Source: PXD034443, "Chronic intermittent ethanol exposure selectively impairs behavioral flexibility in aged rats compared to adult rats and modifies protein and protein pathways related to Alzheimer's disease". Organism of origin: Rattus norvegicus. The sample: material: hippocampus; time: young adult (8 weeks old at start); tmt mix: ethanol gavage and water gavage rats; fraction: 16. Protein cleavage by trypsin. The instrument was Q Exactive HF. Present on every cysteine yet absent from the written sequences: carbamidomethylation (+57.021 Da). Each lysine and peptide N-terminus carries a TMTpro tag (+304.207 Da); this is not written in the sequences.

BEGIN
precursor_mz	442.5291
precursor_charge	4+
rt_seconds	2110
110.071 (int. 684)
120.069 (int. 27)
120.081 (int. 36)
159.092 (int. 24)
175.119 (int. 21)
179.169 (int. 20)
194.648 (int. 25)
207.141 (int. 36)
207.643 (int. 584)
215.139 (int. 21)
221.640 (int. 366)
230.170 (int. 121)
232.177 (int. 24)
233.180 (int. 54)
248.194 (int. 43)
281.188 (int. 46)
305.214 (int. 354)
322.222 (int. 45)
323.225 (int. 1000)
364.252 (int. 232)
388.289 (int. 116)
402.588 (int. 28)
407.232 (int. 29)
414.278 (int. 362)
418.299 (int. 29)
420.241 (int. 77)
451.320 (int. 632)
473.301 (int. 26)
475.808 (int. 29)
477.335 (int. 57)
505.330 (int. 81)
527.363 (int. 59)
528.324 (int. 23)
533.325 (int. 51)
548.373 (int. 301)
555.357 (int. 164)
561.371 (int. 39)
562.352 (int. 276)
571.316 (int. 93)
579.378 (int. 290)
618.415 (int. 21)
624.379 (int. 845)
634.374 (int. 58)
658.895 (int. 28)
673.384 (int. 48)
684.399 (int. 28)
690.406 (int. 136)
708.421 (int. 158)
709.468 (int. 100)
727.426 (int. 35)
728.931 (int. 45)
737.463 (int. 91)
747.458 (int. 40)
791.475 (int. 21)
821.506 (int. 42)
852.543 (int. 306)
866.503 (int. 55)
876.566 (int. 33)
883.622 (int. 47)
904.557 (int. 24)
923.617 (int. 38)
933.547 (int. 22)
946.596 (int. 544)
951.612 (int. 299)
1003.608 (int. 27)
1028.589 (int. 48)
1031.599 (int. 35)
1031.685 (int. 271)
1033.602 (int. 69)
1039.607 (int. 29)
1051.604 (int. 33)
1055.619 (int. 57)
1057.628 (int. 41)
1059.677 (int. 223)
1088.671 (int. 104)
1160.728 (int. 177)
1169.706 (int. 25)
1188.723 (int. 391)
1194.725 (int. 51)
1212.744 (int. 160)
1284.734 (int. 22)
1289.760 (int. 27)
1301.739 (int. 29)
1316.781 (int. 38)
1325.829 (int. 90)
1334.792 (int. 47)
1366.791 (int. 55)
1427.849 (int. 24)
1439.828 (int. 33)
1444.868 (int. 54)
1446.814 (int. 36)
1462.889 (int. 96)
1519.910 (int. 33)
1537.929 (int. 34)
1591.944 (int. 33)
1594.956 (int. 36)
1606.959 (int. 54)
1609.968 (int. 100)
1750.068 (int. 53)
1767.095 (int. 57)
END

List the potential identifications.
HLEEAKK
Reliability: confident
Runners-up: none

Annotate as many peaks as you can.
110.07,imm. H
451.32,y1
221.64,b1++
414.28,a1
305.21,whole tag
555.36,b2
1212.74,y5
1325.83,y6
527.36,a2
1767.10,precursor
1194.73,y5-H2O
883.62,y2
1316.78,b6
684.40,b3
658.90,b6++

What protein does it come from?
Centrosomal protein of 164 kDa (Cep164, M0R9A9), residues 1580 to 1586.

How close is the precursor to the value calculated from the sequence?
Error +0.1 ppm vs. calculated m/z 442.5291.